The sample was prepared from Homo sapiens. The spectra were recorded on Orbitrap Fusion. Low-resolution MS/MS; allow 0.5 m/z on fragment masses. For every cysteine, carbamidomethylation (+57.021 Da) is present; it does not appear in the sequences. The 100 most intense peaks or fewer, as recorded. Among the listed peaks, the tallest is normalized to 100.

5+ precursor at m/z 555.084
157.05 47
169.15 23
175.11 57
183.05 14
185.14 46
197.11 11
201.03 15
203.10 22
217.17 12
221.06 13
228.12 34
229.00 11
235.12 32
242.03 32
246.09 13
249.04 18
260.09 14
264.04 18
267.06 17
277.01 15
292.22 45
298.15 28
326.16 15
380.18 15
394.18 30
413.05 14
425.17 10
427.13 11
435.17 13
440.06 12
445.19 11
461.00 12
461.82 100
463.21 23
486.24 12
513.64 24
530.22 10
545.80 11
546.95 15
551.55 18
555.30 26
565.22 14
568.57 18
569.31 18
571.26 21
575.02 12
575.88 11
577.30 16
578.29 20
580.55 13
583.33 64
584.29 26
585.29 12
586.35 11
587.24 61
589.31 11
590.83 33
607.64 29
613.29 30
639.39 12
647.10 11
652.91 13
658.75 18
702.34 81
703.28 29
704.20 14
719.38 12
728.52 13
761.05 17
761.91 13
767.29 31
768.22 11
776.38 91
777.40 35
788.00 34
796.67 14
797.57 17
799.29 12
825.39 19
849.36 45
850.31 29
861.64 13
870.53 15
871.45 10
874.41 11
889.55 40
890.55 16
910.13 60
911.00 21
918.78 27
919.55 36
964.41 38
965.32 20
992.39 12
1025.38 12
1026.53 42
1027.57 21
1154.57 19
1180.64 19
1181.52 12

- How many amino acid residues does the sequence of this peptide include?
  26 residues long.

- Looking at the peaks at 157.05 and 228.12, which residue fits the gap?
  Spacing 71.07 -> alanine (A), residue mass 71.04.

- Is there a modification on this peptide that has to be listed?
  Yes. Reportable: oxidation on M4, a heavy SILAC label on K21 and a heavy SILAC label on R26.

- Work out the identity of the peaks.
  157.05 (b_2), 185.14 (y_1), 228.12 (b_3), 292.22 (y_5(2+)), 298.15 (y_2), 486.24 (y_4), 583.33 (y_5), 584.29 (y_5 M+1), 719.38 (y_6), 776.38 (y_7), 777.40 (y_7 M+1), 889.55 (y_8), 890.55 (y_8 M+1), 1026.53 (y_9), 1027.57 (y_9 M+1), 1154.57 (y_10)

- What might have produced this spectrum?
  1) GVAM(ox)NPVEHPFGGGNHQHIGK(+8)PSTIR(+10) | 99%

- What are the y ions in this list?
  y1, y2, y4, y5, y6, y7, y8, y9 and y10.

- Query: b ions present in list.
  b2 and b3.

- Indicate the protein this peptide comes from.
  Large ribosomal subunit protein uL2 (RPL8, P62917), residues 201 to 226.

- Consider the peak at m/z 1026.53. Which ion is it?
  m/z 1026.53, ion y_9, the last 9 residues (HIGKPSTIR), charge 1+.